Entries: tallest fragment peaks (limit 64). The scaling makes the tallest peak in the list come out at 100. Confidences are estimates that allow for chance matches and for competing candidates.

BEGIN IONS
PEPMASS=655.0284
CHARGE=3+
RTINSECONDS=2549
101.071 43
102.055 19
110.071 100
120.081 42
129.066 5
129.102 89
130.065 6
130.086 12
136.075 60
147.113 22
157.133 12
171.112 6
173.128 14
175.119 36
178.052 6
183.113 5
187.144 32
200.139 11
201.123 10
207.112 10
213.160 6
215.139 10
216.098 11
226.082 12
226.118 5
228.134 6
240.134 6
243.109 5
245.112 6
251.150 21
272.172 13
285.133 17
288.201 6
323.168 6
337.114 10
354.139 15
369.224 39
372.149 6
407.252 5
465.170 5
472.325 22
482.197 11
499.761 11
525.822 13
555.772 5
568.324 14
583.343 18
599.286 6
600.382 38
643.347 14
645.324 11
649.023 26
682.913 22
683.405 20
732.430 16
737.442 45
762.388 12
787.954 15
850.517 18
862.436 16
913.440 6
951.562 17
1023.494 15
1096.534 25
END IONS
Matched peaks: 101.07 imm. Q; 102.06 a1+; 110.07 imm. H; 171.11 int VA; 173.13 int VT-CO; 175.12 y1+; 183.11 int VT-H2O; 187.14 int TL-CO; 200.14 int AK; 201.12 int VT; 215.14 int TL; 216.10 a2+; 226.08 b2-H2O+; 228.13 int QV; 243.11 int NQ; 251.15 int LH; 288.20 y2+; 354.14 b3-H2O+; 369.22 y6++; 372.15 b3+; 472.33 y4+; 482.20 b4-H2O+; 525.82 y9++; 583.34 y10++; 599.29 b5+; 600.38 y5+; 649.02 p-H2O+++; 682.91 y12++; 732.43 y13++; 737.44 y6+; 787.95 y14-NH3++; 850.52 y7+; 913.44 b8+; 951.56 y8+; 1096.53 b10-NH3+
Proposed sequence: ENQQVAKDVTLHQALLR (confidence 99%)
Monoisotopic mass: 1962.0647 Da
Error: -0.7 ppm
Cleavages seen: 12 of 16
Protein's organism: Homo sapiens

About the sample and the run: The analysed material came from Homo sapiens. Enzyme used for proteolysis: trypsin. Fragmentation by HCD.